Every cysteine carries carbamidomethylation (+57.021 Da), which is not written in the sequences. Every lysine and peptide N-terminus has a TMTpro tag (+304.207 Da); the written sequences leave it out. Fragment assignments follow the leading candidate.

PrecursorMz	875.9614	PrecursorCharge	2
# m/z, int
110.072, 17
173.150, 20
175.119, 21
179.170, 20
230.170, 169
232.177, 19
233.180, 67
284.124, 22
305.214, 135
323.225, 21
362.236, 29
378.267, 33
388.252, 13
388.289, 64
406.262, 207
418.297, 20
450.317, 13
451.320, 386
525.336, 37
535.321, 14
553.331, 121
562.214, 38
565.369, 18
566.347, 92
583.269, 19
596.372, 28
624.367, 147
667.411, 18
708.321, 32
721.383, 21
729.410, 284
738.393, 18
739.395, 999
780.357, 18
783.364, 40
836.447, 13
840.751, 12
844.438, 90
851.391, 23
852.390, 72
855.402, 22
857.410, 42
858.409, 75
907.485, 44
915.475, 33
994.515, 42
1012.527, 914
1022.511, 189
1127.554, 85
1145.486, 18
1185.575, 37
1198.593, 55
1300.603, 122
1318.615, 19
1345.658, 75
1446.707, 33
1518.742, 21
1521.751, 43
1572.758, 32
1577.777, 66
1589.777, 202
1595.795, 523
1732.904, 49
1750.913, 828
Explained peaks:
y1: 451.320
y2: 566.347
y3: 729.410
y4: 844.438
y5: 915.475
y6: 1012.527
y7: 1127.554
y8: 1198.593
y9: 1345.658
b1: 406.262
b2: 553.331
b3: 624.367
b4: 739.395
b5: 836.447
b6: 907.485
b7: 1022.511
b8: 1185.575
b9: 1300.603
y6-H2O: 994.515
b2-H2O: 535.321
b4-H2O: 721.383
a1: 378.267
a2: 525.336
a3: 596.372
parent: 1750.913
ADP internal: 284.124
PADYD internal: 562.214
tag ion: 305.214
Peptide: TFADPADYDK
Estimated probability: 99%
PTMs: only the fixed ones
Monoisotopic mass: 1749.9071 Da
Matched intensity: 73%
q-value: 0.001
Protein match: Aconitate hydratase, mitochondrial (ACO2, A0A9F2KV47)
Protein's organism: Python bivittatus
Cleavage: one end was not made by the enzyme
Order taken from the database: none

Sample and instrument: The sample was taken from Python bivittatus. The proteins underwent trypsin digestion. MS/MS acquired on Q Exactive HF-X. Fragment m/z values are singly charged equivalents where a charge could be assigned, and as recorded otherwise.